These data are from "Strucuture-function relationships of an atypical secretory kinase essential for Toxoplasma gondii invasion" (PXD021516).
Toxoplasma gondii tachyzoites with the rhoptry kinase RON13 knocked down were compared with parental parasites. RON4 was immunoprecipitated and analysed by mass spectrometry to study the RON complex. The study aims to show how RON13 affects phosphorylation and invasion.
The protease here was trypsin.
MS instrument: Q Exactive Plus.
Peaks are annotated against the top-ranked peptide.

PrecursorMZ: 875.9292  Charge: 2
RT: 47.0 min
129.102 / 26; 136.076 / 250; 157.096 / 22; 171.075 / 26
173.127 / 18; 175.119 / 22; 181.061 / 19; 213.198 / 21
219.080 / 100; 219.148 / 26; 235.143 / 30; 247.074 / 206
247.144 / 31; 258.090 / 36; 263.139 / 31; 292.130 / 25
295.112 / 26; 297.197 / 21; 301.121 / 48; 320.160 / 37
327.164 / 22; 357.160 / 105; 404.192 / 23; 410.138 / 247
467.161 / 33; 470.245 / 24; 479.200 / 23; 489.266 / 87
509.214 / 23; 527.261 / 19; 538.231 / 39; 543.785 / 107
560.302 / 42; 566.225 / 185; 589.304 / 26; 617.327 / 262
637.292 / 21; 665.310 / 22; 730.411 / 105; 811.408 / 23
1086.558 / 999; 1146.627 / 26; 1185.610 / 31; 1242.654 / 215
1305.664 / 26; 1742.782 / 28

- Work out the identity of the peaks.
  - y5, 489.266
- y6, 560.302
- y7, 617.327
- y8, 730.411
- y11, 1086.558
- y11++, 543.785
- y12, 1185.610
- y13, 1242.654
- b2, 247.074
- b3, 410.138
- b4, 509.214
- b5, 566.225
- y1-H2O, 129.102
- a2, 219.080
- a5, 538.231
- int(VG), 157.096
- int(YV-CO), 235.143
- int(PC[Carbamidomethyl]), 258.090
- int(YV), 263.139
- int(MY), 295.112
- int(YVG), 320.160
- int(VPC[Carbamidomethyl]), 357.160
- int(PC[Carbamidomethyl]VI), 470.245
- int(PC[Carbamidomethyl]VIG), 527.261
- immonium Y, 136.076

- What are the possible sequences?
  DMYVGVPC[Carbamidomethyl]VIGAGGVEK
Confidence: 0.99
Also possible: -

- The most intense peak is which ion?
  m/z 1086.558: y11, the last 11 residues (PCVIGAGGVEK), charge 1+.

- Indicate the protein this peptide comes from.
  L-lactate dehydrogenase (TGGT1_318430, S7UKG5), residues 463 to 479.